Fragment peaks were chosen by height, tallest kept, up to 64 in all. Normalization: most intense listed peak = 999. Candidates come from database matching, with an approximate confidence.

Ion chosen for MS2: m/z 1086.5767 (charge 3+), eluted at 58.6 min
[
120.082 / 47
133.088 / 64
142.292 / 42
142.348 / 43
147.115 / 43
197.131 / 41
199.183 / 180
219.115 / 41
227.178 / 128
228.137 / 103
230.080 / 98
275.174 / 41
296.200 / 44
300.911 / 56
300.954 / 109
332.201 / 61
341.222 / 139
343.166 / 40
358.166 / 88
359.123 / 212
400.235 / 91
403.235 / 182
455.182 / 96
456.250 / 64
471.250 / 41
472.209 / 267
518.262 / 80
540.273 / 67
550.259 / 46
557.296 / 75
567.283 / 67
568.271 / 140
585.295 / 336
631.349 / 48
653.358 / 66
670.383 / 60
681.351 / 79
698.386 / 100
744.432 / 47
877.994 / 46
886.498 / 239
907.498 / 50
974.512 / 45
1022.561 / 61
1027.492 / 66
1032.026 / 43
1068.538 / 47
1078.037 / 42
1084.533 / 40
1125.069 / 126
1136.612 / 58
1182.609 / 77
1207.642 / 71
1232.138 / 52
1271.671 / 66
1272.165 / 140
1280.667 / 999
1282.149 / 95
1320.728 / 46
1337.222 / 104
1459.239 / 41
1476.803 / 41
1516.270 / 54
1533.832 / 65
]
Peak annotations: 147.115 = y1, 275.174 = y3, 403.235 = y4, 518.262 = y5, 631.349 = y6, 744.432 = y7, 907.498 = y8, 1136.612 = y10, 1207.642 = y11, 1320.728 = y12, 1476.803 = y14, 1533.832 = y15, 974.512 = y18^2, 1032.026 = y19^2, 1125.069 = y21^2, 1232.138 = y23^2, 1280.667 = y24^2, 1337.222 = y25^2, 1459.239 = y27^2, 1516.270 = y28^2, 227.178 = b2, 341.222 = b3, 456.250 = b4, 585.295 = b5, 698.386 = b6, 1271.671 = y24-H2O^2, 1272.165 = y24-NH3^2, 567.283 = b5-H2O, 568.271 = b5-NH3, 681.351 = b6-NH3, 199.183 = a2, 557.296 = a5, 670.383 = a6, 228.137 = int(LN), 230.080 = int(ND), 343.166 = int(LND), 358.166 = int(DEI), 359.123 = int(NDE), 472.209 = int(LNDE)
Proposed peptide: ILNDEIPTISVDNYHGGVLATQYLIDQGAK
Estimated probability: 0.99
Calculated mass: 3256.6616 Da | Bond coverage: 21 of 29 | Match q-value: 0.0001 | Protein: LacI family DNA-binding transcriptional regulator (KII88_04705, A0AB35FZ95) | Species: Leuconostoc gelidum | Order not fixed by the main ion series: T8-I9, S10-V11, N13-H15, G17-V18, T21-Q22, G28-A29

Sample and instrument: Cleaved with trypsin. Measured on Q Exactive HF-X (HCD).